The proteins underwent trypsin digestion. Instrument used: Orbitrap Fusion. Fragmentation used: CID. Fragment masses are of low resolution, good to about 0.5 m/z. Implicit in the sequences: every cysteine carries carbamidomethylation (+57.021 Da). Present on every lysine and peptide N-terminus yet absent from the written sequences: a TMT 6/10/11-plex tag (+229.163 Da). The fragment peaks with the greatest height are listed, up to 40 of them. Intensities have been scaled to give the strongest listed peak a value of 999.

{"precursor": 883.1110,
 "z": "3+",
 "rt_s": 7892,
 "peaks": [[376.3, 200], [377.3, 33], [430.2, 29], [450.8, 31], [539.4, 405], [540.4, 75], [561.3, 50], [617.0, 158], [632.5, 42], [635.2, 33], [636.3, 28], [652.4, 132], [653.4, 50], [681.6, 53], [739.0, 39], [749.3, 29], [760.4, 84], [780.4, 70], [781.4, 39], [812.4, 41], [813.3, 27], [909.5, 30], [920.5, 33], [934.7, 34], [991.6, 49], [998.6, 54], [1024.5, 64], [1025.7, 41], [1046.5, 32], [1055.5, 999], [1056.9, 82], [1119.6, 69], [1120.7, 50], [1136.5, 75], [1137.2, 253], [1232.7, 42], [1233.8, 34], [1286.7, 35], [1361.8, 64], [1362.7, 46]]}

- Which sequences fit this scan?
  SIMAQCAQLEDFDEQLYK
Est. probability: 99%
Runners-up: -

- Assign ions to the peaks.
  376.3 [y1], 539.4 [y2], 652.4 [y3], 780.4 [y4], 909.5 [y5], 1024.5 [y6], 1286.7 [y8], 430.2 [b2], 561.3 [b3], 632.5 [b4], 760.4 [b5], 920.5 [b6], 991.6 [b7], 1119.6 [b8], 1232.7 [b9], 617.0 [b9^2], 1361.8 [b10], 739.0 [b11^2], 812.4 [b12^2], 934.7 [b14^2], 998.6 [b15^2], 1055.5 [b16^2], 1136.5 [b17^2], 377.3 [y1 iso1], 540.4 [y2 iso1], 653.4 [y3 iso1], 781.4 [y4 iso1], 1025.7 [y6 iso1], 1120.7 [b8 iso1], 1233.8 [b9 iso1], 1362.7 [b10 iso1]

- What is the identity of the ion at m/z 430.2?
  The peak at m/z 430.2 belongs to b2, i.e. the first 2 residues (SI), charge 1+.

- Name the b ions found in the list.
  b2, b3, b4, b5, b6, b7, b8, b9, b10, b11, b12, b14, b15, b16 and b17.

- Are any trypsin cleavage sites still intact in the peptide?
  No missed cleavages.